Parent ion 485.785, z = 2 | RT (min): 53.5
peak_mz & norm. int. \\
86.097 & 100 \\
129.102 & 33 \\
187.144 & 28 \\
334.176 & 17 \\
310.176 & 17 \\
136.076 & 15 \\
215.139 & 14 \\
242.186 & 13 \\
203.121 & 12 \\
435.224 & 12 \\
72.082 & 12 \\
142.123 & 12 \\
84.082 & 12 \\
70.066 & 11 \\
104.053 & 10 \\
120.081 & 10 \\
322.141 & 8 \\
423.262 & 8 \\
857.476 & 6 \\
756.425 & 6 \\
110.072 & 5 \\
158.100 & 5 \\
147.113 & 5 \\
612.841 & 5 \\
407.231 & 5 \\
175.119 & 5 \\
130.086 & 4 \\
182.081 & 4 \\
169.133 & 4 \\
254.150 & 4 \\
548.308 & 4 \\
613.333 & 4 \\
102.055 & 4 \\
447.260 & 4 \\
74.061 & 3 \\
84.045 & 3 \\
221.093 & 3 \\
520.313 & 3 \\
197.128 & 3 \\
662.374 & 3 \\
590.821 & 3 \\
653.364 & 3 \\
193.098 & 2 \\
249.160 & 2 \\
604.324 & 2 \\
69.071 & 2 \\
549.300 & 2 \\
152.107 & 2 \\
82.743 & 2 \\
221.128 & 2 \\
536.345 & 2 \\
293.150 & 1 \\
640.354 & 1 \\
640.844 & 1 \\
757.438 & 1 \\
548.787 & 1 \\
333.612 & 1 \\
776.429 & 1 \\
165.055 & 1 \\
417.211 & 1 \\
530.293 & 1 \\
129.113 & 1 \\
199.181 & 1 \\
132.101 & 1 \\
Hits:
* ITGYIIKY	99%
Modifications: none
Chemical formula: C48H75N9O12
Peptide ends: one end was not made by the enzyme
Order not fixed by the main ion series: G3-Y4
Annotation:
  74.061 imm(T)
  84.082 imm(K-17)
  86.097 imm(L/I)
  136.076 imm(Y)
  182.081 y1
  187.144 a2
  193.098 int GY-28
  197.128 b2-18
  215.139 b2
  221.093 int GY
  242.186 int IK
  254.150 b3-18
  293.150 y2-17
  310.176 y2
  322.141 int TGY
  334.176 int GYI
  407.231 a4
  417.211 b4-18
  423.262 y3
  435.224 b4
  447.260 int GYII
  520.313 a5
  530.293 b5-18
  536.345 y4
  548.308 b5
  756.425 y6
  857.476 y7

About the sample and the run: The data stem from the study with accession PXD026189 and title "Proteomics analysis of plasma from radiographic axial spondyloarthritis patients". The biological material was derived from Homo sapiens. Sample details: material: depleted plasma; treatment: adalimumab; clinical group: axial spondyloarthritis, responder. enzyme=trypsin. The instrument was Q Exactive HF.